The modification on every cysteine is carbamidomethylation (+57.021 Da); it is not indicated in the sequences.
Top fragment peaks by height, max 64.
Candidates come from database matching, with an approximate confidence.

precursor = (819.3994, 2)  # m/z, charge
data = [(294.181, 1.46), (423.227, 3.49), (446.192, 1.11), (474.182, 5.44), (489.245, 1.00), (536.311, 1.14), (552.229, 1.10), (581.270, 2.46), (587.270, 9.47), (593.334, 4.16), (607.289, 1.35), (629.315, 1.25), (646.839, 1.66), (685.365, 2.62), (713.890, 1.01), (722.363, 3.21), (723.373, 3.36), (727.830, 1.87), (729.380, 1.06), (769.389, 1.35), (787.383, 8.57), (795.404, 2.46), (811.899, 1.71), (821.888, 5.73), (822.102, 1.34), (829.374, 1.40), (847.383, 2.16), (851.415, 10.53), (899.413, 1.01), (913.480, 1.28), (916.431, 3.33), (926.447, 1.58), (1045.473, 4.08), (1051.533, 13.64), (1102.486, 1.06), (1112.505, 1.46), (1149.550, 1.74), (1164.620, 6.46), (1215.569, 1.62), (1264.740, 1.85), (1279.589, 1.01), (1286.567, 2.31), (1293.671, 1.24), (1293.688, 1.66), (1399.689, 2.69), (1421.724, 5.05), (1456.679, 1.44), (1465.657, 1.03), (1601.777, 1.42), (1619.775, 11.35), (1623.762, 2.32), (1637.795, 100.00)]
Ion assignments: y2 +FK at 294.181, y3 +E at 423.227, y4 +I at 536.311, y5 +G at 593.334, y6 +E at 722.363, y7 +E at 851.415, y8 +K[+72.0211] at 1051.533, y9 +L at 1164.620, y10^2 +Q at 646.839, y11 +E at 1421.724, b4 at 474.182, b5 +L at 587.270, b6 +K[+72.0211] at 787.383, b7 +E at 916.431, b8 +E at 1045.473, b9 +G at 1102.486, b10 +I at 1215.569, b7-NH3 at 899.413, a4 at 446.192, precursor at 1637.795
Possible identities:
  SEEQLK[+72.0211]EEGIEFK (confidence 0.75)
  something unlisted (confidence 0.25)
Neutral mass: 1636.784 Da

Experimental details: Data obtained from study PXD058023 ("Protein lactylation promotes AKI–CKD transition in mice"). Taxonomy: Mus musculus. Recorded for this sample: material: kidney. The peptides come from proteins digested with trypsin. The peptides were measured on timsTOF Pro. Multiply charged fragments may be listed at their singly charged m/z, since the data were charge-deconvoluted.